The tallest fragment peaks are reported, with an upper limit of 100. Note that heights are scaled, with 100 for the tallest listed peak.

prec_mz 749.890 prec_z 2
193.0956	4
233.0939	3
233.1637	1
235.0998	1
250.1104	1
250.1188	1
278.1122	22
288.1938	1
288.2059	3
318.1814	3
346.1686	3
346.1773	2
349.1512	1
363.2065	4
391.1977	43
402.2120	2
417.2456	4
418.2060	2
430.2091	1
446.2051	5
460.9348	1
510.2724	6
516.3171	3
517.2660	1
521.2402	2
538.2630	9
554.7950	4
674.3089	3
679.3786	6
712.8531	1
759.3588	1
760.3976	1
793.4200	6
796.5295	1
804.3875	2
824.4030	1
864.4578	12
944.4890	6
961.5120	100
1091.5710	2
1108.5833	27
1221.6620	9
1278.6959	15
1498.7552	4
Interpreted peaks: 288.2059 -> y(2)+, 417.2456 -> y(3)+, 516.3171 -> y(4)+, 679.3786 -> y(5)+, 793.4200 -> y(6)+, 864.4578 -> y(7)+, 961.5120 -> y(8)+, 1108.5833 -> y(9)+, 554.7950 -> y(9)++, 1221.6620 -> y(10)+, 1278.6959 -> y(11)+, 278.1122 -> b(2)+, 391.1977 -> b(3)+, 538.2630 -> b(4)+, 944.4890 -> y(8)-NH3+, 193.0956 -> a(1)+, 250.1188 -> a(2)+, 363.2065 -> a(3)+, 510.2724 -> a(4)+, 318.1814 -> internal GLF, 349.1512 -> internal ANY, 430.2091 -> internal FPAN, 446.2051 -> internal PANY
Sequence: [+57.0215]-YGLFPANYVELR [high, 85%]
Elemental formula: C71H103N17O19; Calculated monoisotopic mass: 1497.7616 Da; Bond coverage: 10 of 11; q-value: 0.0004; Neutral mass: 1497.765 Da; Residues the ladder does not order: L11-R12

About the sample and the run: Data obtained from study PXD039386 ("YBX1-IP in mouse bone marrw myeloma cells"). Taxon: Mus musculus. Recorded for this sample: material: bone marrow myeloma cells; treatment: immunoprecipitation with anti-YBX1 antibody; extract: YBX1 immunoprecipitate, in-gel trypsin digest. Protein digestion was performed with trypsin. Instrument: Q Exactive HF (fragmentation by CID).